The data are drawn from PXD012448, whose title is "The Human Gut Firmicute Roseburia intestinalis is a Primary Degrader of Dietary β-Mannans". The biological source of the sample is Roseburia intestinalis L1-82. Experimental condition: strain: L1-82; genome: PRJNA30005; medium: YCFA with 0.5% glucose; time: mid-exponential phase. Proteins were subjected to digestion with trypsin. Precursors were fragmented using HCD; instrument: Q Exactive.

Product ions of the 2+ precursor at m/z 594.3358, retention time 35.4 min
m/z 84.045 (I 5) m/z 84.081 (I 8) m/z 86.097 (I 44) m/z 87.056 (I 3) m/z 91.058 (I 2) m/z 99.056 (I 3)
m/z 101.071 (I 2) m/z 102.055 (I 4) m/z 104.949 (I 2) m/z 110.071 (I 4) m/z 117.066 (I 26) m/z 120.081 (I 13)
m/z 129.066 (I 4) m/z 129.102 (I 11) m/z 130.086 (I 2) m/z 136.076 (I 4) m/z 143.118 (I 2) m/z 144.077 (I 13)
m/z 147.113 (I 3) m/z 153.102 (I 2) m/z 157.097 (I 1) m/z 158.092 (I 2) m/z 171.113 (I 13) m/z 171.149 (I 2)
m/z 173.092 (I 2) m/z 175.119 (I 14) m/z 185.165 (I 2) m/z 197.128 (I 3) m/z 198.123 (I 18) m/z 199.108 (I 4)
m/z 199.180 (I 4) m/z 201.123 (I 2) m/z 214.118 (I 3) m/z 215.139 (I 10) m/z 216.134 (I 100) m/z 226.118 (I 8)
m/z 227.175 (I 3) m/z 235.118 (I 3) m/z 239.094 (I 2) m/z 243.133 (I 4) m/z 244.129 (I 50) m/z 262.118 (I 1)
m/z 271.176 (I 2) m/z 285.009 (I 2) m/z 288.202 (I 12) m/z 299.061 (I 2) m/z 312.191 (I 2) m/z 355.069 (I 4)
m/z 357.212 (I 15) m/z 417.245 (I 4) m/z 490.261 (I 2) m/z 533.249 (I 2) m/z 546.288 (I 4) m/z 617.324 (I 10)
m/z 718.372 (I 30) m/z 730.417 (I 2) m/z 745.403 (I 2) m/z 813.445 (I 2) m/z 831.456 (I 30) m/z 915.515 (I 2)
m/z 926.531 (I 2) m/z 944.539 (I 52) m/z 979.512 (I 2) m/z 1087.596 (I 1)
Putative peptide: [+57.0215]-SVLLTAEELR - 65%
Measured neutral mass: 1186.657 Da
Assigned peaks:
- imm. E-H2O, 84.045
- imm. L/I, 86.097
- imm. E, 102.055
- a1, 117.066
- y1-NH3, 158.092
- int. TA, 173.092
- y1, 175.119
- int. LT-H2O, 197.128
- int. LL-CO, 199.180
- int. LT, 215.139
- a2, 216.134
- b2-H2O, 226.118
- int. LL, 227.175
- int. EL, 243.133
- b2, 244.129
- y2-NH3, 271.176
- y2, 288.202
- b3, 357.212
- y3, 417.245
- y4, 546.288
- y5, 617.324
- y6, 718.372
- y7-H2O, 813.445
- y7, 831.456
- y8-H2O, 926.531
- y8, 944.539